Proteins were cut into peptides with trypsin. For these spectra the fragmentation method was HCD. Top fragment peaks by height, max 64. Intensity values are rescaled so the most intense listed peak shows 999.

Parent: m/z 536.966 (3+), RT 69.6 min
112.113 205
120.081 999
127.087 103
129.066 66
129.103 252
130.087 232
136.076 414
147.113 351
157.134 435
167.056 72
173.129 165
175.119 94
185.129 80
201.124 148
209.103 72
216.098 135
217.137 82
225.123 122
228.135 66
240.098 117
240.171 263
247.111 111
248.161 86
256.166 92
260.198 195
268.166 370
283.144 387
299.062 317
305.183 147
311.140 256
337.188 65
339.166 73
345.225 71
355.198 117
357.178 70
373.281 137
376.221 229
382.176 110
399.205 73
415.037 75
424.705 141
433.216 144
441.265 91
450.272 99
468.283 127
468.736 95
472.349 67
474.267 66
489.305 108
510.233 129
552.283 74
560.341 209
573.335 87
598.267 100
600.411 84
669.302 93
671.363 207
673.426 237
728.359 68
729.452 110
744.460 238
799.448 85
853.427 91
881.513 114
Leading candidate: (+26)-IQSLMEHALAIAGTK
Reliability: 90%
Other possibilities: none
Modified residues: an acetaldehyde adduct on the N-terminus
Calculated monoisotopic mass: 1607.8705 Da
Bond coverage: 12 of 14
Order not shown by the fragments: I1-Q2, M5-E6
Annotated peaks: 112.113 is a1, 129.103 is y1-H2O, 130.087 is y1-NH3, 147.113 is y1, 240.171 is a2, 248.161 is y2, 256.166 is internal-ALA, 268.166 is b2, 305.183 is y3, 337.188 is b3-H2O, 355.198 is b3, 376.221 is y4, 424.705 is b7-NH3++, 433.216 is b7++, 441.265 is y9++, 450.272 is b4-H2O, 468.283 is b4, 468.736 is b8++, 489.305 is y5, 552.283 is b10-NH3++, 560.341 is y6, 671.363 is y13++, 673.426 is y7, 728.359 is b6, 744.460 is y8, 881.513 is y9